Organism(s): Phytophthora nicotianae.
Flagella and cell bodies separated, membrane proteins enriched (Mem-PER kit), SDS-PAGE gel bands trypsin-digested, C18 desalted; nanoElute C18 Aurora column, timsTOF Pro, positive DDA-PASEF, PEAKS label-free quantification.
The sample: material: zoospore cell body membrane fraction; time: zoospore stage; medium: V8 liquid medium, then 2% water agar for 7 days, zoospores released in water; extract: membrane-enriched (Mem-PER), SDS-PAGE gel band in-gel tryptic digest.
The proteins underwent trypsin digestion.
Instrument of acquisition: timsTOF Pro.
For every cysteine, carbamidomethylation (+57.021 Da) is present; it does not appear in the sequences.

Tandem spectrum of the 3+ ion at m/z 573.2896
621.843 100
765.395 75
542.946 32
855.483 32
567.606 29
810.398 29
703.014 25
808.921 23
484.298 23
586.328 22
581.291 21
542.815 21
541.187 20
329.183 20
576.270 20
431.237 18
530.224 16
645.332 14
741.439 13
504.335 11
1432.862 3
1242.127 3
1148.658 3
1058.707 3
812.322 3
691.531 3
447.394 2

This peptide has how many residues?
It contains 17 residues.

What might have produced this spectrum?
TSDTAASTKPLVDAQGR [90%]

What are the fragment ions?
y4	431.237
y10²⁺	542.815
y11²⁺	586.328
y12²⁺	621.843
y6	645.332
y15²⁺	765.395
y16²⁺	808.921
y8	855.483

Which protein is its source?
HECT domain-containing protein (L916_21469, W2HRA2), residues 4788 to 4804 (other genes whose proteins hold it: 4).